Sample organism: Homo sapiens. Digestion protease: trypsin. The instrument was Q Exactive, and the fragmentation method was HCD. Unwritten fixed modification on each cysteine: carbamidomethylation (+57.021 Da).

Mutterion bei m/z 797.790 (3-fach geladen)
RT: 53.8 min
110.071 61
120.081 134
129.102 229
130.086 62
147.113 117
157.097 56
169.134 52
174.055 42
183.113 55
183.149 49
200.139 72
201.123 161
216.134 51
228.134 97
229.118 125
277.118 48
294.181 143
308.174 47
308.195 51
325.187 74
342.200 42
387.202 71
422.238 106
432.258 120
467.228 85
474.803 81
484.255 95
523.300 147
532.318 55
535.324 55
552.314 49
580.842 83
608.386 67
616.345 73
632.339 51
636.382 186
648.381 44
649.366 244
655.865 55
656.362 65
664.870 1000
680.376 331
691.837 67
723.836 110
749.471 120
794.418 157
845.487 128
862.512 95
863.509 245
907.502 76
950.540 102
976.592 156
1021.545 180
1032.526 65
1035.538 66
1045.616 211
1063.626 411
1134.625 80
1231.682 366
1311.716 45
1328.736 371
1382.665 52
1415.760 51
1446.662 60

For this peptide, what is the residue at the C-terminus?
Lysine, symbol K.

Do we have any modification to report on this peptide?
Yes. On the peptide: oxidation to kynurenine on W19.

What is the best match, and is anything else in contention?
* SKVAHILNISPPLNLNPVW(+3.99)FK: 90%

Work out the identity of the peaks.
110.071 (imm H) | 120.081 (imm F) | 129.102 (y1-18) | 130.086 (y1-17) | 147.113 (y1) | 183.113 (int. IS-18) | 200.139 (int. LN-28) | 201.123 (int. IS) | 216.134 (b2) | 228.134 (int. LN) | 294.181 (y2) | 308.195 (int. PPL) | 325.187 (int. PLN) | 387.202 (int. PVW(+3.99)) | 422.238 (int. PPLN) | 432.258 (b8(2+)) | 467.228 (y3-17) | 484.255 (y3) | 523.300 (b5) | 532.318 (b10(2+)) | 535.324 (int. PPLNL) | 552.314 (int. PLNLN) | 580.842 (b11(2+)) | 608.386 (a6) | 616.345 (y10(2+)) | 636.382 (b6) | 649.366 (int. PPLNLN) | 656.362 (y11-17(2+)) | 664.870 (y11(2+)) | 680.376 (y5) | 749.471 (b7) | 794.418 (y6) | 863.509 (b8) | 907.502 (y7) | 976.592 (b9) | 1021.545 (y8) | 1045.616 (b10-18) | 1063.626 (b10) | 1134.625 (y9) | 1231.682 (y10) | 1311.716 (y11-17) | 1328.736 (y11) | 1415.760 (y12)

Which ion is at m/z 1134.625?
Identity of m/z 1134.625: y9 - the last 9 residues (LNLNPVWFK), charge 1+.

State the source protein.
Hydroxysteroid dehydrogenase-like protein 2 (HSDL2, Q6YN16), residues 143 to 163.

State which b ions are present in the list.
b2, b5, b6, b7, b8, b9, b10 and b11.

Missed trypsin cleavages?
Total missed: 1 (after K2).